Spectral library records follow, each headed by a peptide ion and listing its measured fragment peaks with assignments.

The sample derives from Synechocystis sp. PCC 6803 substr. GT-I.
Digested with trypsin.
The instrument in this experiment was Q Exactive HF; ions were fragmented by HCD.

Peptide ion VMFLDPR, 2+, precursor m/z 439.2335
72.082 <21> <V immonium>
86.097 <5> <L/I immonium>
104.053 <5> <M immonium>
120.081 <10> <F immonium>
155.118 <33>
175.119 <5> <y1>
203.122 <44> <a2>
209.319 <4>
209.331 <6>
231.116 <12> <b2>
233.165 <3> <internal FL-CO>
251.121 <3> <internal MF-CO>
255.145 <3> <y2-NH3>
261.160 <2> <internal FL>
272.172 <100> <y2>
279.116 <3> <internal MF>
376.187 <3> <internal FLD>
378.185 <2> <b3>
387.198 <2> <y3>
500.283 <2> <y4>
647.351 <14> <y5>
Match probability: 0.99

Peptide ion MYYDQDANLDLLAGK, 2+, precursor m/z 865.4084
120.081 <6>
129.102 <7> <y1-H2O>
136.076 <44> <Y immonium>
147.113 <7> <y1>
169.133 <6>
171.149 <20>
173.093 <6>
175.119 <8>
197.129 <11>
199.144 <26>
199.181 <8>
204.135 <23> <y2>
221.103 <5>
222.095 <12>
230.113 <7>
244.092 <5> <internal DQ>
249.098 <6>
267.116 <100> <a2>
270.181 <12>
275.171 <33> <y3>
279.098 <8> <internal YD>
295.111 <47> <b2>
299.138 <9>
346.179 <27>
359.240 <7>
371.229 <5> <y4-NH3>
388.255 <19> <y4>
407.156 <5> <internal YDQ>
417.216 <5>
442.162 <7> <internal YYD>
458.174 <9> <b3>
473.282 <8>
474.266 <8>
484.255 <5>
501.340 <15> <y5>
522.182 <5> <internal YDQD>
573.201 <6> <b4>
616.365 <15> <y6>
628.342 <25>
640.258 <5>
673.400 <15>
674.392 <10>
729.449 <9> <y7>
784.430 <16>
786.484 <8>
843.495 <14> <y8>
912.489 <8>
914.531 <19> <y9>
916.476 <8>
1029.558 <31> <y10>
1030.556 <37>
1140.589 <16> <y11-NH3>
1143.638 <11>
1157.617 <13> <y11>
1185.593 <5>
1230.668 <27>
1231.664 <27>
1272.643 <27> <y12>
1341.708 <7>
1358.729 <8>
1435.706 <21> <y13>
1460.774 <7>
1530.805 <6>
1531.804 <10>
Match probability: 0.99

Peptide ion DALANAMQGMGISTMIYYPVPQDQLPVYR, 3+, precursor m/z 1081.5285
226.119 <5> <internal PQ>
299.139 <4>
300.155 <9> <b3>
338.183 <4> <y2>
340.186 <4>
366.177 <4>
371.193 <5> <b4>
375.151 <10>
469.204 <3> <internal PQDQ>
534.304 <19> <y4>
539.245 <5> <b6-NH3>
556.273 <9> <b6>
558.296 <42> <y9^2>
578.259 <5>
582.288 <4> <internal PQDQL>
587.273 <6>
647.389 <3> <y5>
656.355 <6> <y11^2>
663.305 <3>
670.281 <7> <b7-NH3>
672.307 <4>
687.315 <3> <b7>
737.826 <4>
737.889 <7> <y12^2>
740.321 <33>
775.445 <10> <y6>
811.359 <5>
815.371 <4> <b8>
872.393 <4> <b9>
883.470 <4>
890.471 <7> <y7>
1003.434 <6> <b10>
1018.636 <4>
1024.631 <3>
1046.652 <10>
1052.652 <12>
1055.896 <3>
1056.143 <7>
1056.400 <5>
1059.647 <4>
1060.449 <7> <b11>
1063.658 <4>
1067.656 <3>
1072.159 <4>
1072.660 <5>
1073.401 <3>
1074.672 <7>
1075.004 <41>
1076.323 <9>
1076.902 <5>
1077.405 <11>
1078.862 <3>
1111.577 <5> <y19-H2O^2>
1115.585 <65> <y9>
1173.538 <9> <b12>
1214.657 <7> <y10>
1224.663 <8>
1311.707 <100> <y11>
1343.615 <4> <b14-H2O>
1409.594 <9>
1474.779 <19> <y12>
1637.835 <14> <y13>
1696.878 <6>
1750.926 <3> <y14>
Match probability: 0.99